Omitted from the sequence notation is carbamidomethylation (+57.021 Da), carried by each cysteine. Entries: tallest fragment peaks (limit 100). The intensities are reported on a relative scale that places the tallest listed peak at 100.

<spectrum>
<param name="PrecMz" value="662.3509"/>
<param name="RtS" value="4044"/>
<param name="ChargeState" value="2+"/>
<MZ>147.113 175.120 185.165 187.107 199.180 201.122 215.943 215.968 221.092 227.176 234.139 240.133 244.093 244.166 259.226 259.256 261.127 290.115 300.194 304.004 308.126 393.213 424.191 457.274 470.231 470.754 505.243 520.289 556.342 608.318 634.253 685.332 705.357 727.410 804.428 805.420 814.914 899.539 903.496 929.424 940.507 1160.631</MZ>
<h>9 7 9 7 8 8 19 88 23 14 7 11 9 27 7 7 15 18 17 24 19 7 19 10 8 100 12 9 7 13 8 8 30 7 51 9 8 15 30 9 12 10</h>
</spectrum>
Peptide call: YGSLVVFQGEPK, near certain, 99%
PTMs: none
Chemical formula: C62H94N14O18
Theoretical neutral mass: 1322.6871 Da
Backbone bonds with an ion: 8 of 11
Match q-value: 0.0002
Source protein: Elongation factor Ts, mitochondrial (tsfm, A1A5Z3)
Location: 218-229
Species: Danio rerio
Annotated peaks:
y1 +K 147.113
y2 +P 244.166
y6 705.357
y7 +V 804.428
y8 +V 903.496
y11 +GSL 1160.631
b2 +YG 221.092
b3 +S 308.126
b3-H2O 290.115
SLV internal 300.194

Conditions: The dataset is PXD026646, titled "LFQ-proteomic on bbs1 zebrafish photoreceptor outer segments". The sample originates from Danio rerio. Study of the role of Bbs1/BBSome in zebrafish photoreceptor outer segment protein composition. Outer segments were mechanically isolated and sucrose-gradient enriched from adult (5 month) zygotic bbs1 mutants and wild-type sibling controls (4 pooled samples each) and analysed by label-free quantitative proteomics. Recorded for this sample: material: photoreceptor outer segments (retina); genotype: bbs1 knockout; time: adult, 5 months; extract: sucrose gradient enriched outer segments. Digest: trypsin. Recorded with HCD fragmentation (instrument: Q Exactive HF).